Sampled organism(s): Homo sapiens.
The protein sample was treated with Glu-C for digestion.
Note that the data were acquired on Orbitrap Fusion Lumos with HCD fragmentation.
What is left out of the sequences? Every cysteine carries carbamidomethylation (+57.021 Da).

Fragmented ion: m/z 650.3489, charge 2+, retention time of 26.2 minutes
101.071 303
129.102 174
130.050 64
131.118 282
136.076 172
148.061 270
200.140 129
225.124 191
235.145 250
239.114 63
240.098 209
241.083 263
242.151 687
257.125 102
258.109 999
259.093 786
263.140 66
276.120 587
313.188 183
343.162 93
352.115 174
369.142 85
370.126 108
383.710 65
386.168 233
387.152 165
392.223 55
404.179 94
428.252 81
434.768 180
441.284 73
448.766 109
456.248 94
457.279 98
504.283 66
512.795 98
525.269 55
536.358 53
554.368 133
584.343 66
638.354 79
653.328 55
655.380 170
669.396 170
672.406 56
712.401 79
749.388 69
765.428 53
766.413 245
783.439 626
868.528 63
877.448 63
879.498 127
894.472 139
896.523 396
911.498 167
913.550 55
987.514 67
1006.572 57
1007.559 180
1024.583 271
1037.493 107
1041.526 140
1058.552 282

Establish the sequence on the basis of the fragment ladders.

Precursor neutral mass is 1298.683 Da (m/z 650.3489, charge state 2+).

For the y series, read from the C-terminus and start from water plus a proton (19.018):
y1 148.061: +129.043 = E
y2 276.120: +128.059 = Q
y3 404.179: +128.059 = Q
y? 987.514: +583.335 = residues left unassigned
y? 1058.552: +71.038 = A
What is left from the last y ion to MH+: 241.14 = possibly L/I + Q

b series (read from the N-terminus; start 1.007, a proton):
b2 242.151: +241.144 = possibly L/I + Q
b3 313.188: +71.037 = A
b4 441.284: +128.096 = K
b5 554.368: +113.084 = L/I
b6 669.396: +115.028 = D
b7 783.439: +114.043 = N
b8 896.523: +113.084 = L/I
b9 1024.583: +128.060 = Q
(MH+ - H2O) less the final b ion: 257.10 = possibly A + W, or C(+57.02) + P, or E + Q

Partial sequence: [gap 241.144]AKLDNLQQE. L is written for L/I.

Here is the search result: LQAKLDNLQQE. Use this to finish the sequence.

LQ accounts for the 241.144 gap (calc. 241.143).
Its calculated mass is 1298.683 Da, and the precursor gives 1298.683.

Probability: 0.99
Interpreted peaks:
m/z 258.109: y2-H2O
m/z 259.093: y2-NH3
m/z 242.151: b2
m/z 783.439: b7
m/z 276.120: y2
m/z 896.523: b8
m/z 101.071: imm. Q
m/z 1058.552: y9
m/z 1024.583: b9
m/z 148.061: y1
m/z 766.413: b7-NH3
m/z 386.168: y3-H2O
m/z 225.124: b2-NH3
m/z 313.188: b3
m/z 1007.559: b9-NH3
m/z 669.396: b6
m/z 387.152: y3-NH3
m/z 1041.526: y9-NH3
m/z 554.368: b5
m/z 200.140: int AK
m/z 879.498: b8-NH3
m/z 448.766: b8 2+
m/z 257.125: int QQ
m/z 512.795: b9 2+
m/z 404.179: y3
m/z 456.248: int LDNL
m/z 343.162: int LDN
m/z 428.252: int AKLD
m/z 441.284: b4
m/z 987.514: y8
m/z 504.283: b9-NH3 2+
m/z 383.710: b7-NH3 2+
m/z 130.050: y1-H2O
m/z 868.528: a8
m/z 1006.572: b9-H2O
m/z 392.223: b7 2+
m/z 536.358: b5-H2O
m/z 765.428: b7-H2O